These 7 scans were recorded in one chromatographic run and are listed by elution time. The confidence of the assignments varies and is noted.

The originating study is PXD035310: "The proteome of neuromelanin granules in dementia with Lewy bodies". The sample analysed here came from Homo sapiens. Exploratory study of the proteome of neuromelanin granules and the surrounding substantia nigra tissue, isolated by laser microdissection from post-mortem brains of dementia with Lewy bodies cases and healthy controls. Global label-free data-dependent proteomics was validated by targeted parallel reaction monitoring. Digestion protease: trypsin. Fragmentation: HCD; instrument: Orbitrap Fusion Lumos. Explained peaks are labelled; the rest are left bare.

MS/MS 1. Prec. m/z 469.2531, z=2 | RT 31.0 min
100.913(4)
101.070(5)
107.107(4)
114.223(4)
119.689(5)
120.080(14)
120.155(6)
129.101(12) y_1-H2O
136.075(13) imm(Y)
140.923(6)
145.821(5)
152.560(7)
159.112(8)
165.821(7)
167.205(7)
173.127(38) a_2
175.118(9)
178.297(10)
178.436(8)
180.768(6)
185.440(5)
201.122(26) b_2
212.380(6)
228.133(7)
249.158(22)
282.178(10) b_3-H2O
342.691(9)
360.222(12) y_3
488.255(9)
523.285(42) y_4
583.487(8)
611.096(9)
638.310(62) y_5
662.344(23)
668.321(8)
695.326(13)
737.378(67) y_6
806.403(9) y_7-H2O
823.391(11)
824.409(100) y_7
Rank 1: LSVDYGK[+27.9949]K, probability 0.75 / LSVDYGKK[+27.9949], probability 0.10
These differ only in where the modification sits.

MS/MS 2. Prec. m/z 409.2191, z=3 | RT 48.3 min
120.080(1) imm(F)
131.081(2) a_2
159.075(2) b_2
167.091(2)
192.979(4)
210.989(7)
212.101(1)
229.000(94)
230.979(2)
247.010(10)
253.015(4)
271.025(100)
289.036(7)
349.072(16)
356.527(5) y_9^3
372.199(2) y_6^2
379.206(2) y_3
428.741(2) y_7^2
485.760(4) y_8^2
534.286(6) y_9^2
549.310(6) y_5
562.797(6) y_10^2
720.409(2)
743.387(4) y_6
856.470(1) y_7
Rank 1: TGPNLH[+57.0215]GLFGR, probability 0.40 / anything else, probability 0.60

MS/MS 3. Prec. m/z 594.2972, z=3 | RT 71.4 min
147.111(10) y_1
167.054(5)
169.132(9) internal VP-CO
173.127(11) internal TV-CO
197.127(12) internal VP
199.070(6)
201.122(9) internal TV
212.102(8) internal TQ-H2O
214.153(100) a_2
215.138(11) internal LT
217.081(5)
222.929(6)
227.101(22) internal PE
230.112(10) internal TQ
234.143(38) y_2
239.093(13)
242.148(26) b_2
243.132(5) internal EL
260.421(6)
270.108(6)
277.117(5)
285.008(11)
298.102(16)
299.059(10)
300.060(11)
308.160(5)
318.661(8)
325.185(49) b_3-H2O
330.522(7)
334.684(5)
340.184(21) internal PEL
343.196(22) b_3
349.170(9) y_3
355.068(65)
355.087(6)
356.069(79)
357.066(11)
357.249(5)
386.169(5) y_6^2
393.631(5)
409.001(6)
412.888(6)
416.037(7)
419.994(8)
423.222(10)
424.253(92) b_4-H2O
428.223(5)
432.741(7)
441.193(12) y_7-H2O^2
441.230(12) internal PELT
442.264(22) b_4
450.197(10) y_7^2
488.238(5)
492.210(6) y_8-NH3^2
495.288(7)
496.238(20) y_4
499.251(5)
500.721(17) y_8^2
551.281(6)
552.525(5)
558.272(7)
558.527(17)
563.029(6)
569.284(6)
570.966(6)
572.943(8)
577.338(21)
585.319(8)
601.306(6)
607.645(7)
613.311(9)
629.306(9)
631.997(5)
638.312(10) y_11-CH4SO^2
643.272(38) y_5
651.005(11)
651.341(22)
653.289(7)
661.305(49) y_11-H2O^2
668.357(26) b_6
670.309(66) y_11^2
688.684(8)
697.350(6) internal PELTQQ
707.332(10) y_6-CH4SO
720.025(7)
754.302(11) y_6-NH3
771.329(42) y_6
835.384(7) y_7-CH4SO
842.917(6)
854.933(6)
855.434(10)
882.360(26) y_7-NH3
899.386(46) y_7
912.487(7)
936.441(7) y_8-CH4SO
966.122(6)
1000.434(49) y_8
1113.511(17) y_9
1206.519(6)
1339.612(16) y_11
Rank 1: [+57.0215]-ALTVPELTQQM[+15.9949]FDSK, probability 0.65 / anything else, probability 0.35

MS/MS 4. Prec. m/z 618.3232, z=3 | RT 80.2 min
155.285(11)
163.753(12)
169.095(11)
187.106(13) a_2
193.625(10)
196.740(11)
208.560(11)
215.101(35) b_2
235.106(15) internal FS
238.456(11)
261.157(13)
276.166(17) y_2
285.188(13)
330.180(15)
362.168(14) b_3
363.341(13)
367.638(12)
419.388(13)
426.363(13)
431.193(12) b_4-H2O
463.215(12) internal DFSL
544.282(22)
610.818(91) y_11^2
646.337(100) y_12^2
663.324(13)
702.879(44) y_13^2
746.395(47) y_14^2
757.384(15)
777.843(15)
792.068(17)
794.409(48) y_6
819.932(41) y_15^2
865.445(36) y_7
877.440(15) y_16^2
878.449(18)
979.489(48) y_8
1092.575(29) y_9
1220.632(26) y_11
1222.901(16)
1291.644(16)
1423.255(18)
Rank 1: VDFSLAGALNAGFK[+57.0215]ETR, probability 0.40 / VDFSLAGALNAGFKE[+57.0215]TR, probability 0.30 / anything else, probability 0.30
These differ only in where the modification sits.

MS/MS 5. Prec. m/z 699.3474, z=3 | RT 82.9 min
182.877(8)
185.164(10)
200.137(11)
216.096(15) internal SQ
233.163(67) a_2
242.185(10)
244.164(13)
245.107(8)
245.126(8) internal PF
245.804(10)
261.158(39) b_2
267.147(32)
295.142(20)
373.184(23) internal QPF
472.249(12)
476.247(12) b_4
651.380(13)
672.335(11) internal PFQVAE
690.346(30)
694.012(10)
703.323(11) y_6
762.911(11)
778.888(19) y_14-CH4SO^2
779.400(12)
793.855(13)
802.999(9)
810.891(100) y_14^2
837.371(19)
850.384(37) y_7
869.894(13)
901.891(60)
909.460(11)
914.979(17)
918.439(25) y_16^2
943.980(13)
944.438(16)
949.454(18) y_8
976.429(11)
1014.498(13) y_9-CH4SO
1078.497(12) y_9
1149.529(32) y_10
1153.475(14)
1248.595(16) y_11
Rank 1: FLSQPFQVAEVFTGH[+57.0215]M[+15.9949]GK, probability 0.40 / anything else, probability 0.60

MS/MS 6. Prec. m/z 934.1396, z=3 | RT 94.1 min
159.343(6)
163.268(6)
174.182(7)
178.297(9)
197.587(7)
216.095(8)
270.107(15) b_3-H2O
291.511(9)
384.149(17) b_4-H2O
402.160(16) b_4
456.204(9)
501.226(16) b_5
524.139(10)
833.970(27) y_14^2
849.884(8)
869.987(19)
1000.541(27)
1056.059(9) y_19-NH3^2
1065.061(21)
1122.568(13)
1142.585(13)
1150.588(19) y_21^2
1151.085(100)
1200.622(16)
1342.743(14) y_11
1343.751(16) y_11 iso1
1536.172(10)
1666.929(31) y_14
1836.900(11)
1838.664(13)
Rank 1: DATNVGDEGGFAPNILENK[+57.0215]EGLELLK, probability 0.10 / DATNVGDEGGFAPNILENKEGLE[+57.0215]LLK, probability 0.10 / DATNVGDEGGFAPNILENKE[+57.0215]GLELLK, probability 0.10 / DATNVGDEGGFAPNILE[+57.0215]NKEGLELLK, probability 0.10 / anything else, probability 0.60
These differ only in where the modification sits.

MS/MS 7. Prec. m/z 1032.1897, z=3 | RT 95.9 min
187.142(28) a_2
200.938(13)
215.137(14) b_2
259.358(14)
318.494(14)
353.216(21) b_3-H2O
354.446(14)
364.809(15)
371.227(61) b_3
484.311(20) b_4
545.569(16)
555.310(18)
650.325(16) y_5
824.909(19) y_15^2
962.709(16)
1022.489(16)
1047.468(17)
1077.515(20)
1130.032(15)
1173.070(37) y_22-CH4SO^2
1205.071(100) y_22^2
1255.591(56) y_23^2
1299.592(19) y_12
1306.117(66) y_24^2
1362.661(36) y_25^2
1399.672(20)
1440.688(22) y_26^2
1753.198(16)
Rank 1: TLK[+27.9949]LTTPTYGDLNHLVSATM[+15.9949]SGVTTC[+57.0215]LR, probability 0.40 / anything else, probability 0.60